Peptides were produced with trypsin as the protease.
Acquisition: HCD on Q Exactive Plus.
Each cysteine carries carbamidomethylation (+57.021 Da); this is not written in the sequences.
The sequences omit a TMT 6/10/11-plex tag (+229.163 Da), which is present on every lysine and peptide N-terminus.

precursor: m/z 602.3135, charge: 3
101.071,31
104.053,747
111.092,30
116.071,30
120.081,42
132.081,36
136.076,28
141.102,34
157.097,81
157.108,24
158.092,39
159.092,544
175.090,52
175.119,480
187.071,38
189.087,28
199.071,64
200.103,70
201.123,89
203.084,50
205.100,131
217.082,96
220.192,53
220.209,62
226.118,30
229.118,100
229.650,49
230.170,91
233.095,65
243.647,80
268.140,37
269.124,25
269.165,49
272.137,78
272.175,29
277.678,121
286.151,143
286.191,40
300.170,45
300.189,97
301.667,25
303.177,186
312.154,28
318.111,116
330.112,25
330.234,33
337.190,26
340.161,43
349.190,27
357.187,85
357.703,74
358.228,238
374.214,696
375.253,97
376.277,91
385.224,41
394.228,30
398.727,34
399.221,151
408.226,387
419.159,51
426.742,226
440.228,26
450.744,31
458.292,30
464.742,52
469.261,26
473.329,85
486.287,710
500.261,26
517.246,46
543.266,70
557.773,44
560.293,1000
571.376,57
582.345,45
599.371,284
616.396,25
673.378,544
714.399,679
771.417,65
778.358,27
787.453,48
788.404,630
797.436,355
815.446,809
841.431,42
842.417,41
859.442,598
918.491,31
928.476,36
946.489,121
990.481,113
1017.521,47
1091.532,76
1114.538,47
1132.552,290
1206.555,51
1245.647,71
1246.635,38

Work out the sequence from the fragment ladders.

Precursor neutral mass is 1803.919 Da (m/z 602.3135, charge state 3+).

For the y series, read from the C-terminus and start from water plus a proton (19.018):
y1 175.119: +156.101 = R
y2 303.177: +128.058 = Q
y3 374.214: +71.037 = A
y4 560.293: +186.079 = W
y5 673.378: +113.085 = L/I
y6 788.404: +115.026 = D
y7 859.442: +71.038 = A
y8 990.481: +131.039 = M
y9 1091.532: +101.051 = T
y10 1206.555: +115.023 = D
From the final y ion to the whole peptide (MH+): 598.37 = an open gap

Reading the b ions from the N-terminus, with a proton (1.007) as the start:
b1 358.228: +357.221 = Q with the terminal +229.16
b2 486.287: +128.059 = Q
b3 599.371: +113.084 = L/I
b4 714.399: +115.028 = D
b5 815.446: +101.047 = T
b6 946.489: +131.043 = M
b7 1017.521: +71.032 = A
b8 1132.552: +115.031 = D

So the match is QQLDTMADLWAQR, and its mass works out to 1803.914 Da. The masses do not tell L from I, so that choice is not read from the ladders.

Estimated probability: 0.99
Fragment matches: 101.071 imm. Q | 104.053 imm. M | 157.108 y1-H2O | 158.092 y1-NH3 | 159.092 imm. W | 175.090 internal-MA-CO | 175.119 y1 | 187.071 internal-AD | 189.087 internal-DT-CO | 199.071 internal-DT-H2O | 200.103 internal-AQ | 201.123 internal-LD-CO | 203.084 internal-MA | 205.100 internal-TM-CO | 217.082 internal-DT | 229.118 internal-LD | 230.170 whole tag | 233.095 internal-TM | 272.137 y4-NH3^2 | 272.175 internal-LW-CO | 286.151 y2-NH3 | 300.170 internal-LW | 303.177 y2 | 318.111 internal-MAD | 330.234 a1 | 337.190 y5^2 | 357.187 y3-NH3 | 358.228 b1 | 374.214 y3 | 419.159 internal-DTMA | 458.292 a2 | 469.261 b2-NH3 | 486.287 b2 | 543.266 y4-NH3 | 560.293 y4 | 571.376 a3 | 582.345 b3-NH3 | 599.371 b3 | 673.378 y5 | 714.399 b4 | 787.453 a5 | 788.404 y6 | 797.436 b5-H2O | 815.446 b5 | 841.431 y7-H2O | 842.417 y7-NH3 | 859.442 y7 | 918.491 a6 | 928.476 b6-H2O | 946.489 b6 | 990.481 y8 | 1017.521 b7 | 1091.532 y9 | 1114.538 b8-H2O | 1132.552 b8 | 1206.555 y10